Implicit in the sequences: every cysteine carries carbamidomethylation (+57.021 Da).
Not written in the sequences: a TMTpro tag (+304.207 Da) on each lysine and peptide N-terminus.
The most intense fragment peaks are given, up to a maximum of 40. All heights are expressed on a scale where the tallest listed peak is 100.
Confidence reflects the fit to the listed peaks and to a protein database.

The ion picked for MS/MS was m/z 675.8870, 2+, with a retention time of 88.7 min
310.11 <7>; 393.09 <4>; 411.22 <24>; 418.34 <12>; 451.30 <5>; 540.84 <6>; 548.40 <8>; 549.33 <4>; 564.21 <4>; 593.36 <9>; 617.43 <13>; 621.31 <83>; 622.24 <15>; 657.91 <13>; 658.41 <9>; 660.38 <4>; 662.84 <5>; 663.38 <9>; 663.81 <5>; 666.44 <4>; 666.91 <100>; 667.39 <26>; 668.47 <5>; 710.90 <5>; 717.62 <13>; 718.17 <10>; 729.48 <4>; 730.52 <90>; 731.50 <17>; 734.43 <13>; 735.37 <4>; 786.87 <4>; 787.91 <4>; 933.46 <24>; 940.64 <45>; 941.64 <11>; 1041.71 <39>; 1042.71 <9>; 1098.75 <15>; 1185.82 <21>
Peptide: IAQLPLTGSM(ox)
Certainty: confident
Molecular formula: C53[13C]7H104N12[15N]2O18S
Theoretical neutral mass: 1349.7549 Da
Mass error: +3.3 ppm
Intensity explained: 78%
Neutral mass: 1349.759 Da
Residues whose order the peaks leave open: A2-Q3, P5-L6
Fragment matches: 310.11 -> y3, 411.22 -> y4, 621.31 -> y6, 734.43 -> y7, 933.46 -> y9, 418.34 -> b1, 617.43 -> b3, 730.52 -> b4, 940.64 -> b6, 1041.71 -> b7, 1098.75 -> b8, 1185.82 -> b9, 393.09 -> y4-H2O, 666.91 -> prec-H2O²⁺, 622.24 -> y6 M+1, 731.50 -> b4 M+1, 735.37 -> y7 M+1, 941.64 -> b6 M+1, 1042.71 -> b7 M+1

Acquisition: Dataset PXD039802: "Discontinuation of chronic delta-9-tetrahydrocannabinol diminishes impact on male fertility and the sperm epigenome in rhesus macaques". Organism of origin: Macaca mulatta. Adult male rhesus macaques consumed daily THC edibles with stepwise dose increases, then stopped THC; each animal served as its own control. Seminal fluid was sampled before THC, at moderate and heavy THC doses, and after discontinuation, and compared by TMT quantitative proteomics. Sample details: run type: fraction series; material: seminal fluid; mixed conditions: pre-THC, moderate THC, heavy THC and post-discontinuation samples plus pooled reference. Protease used: trypsin. Run on Orbitrap Fusion. Fragment tolerance: 0.5 m/z.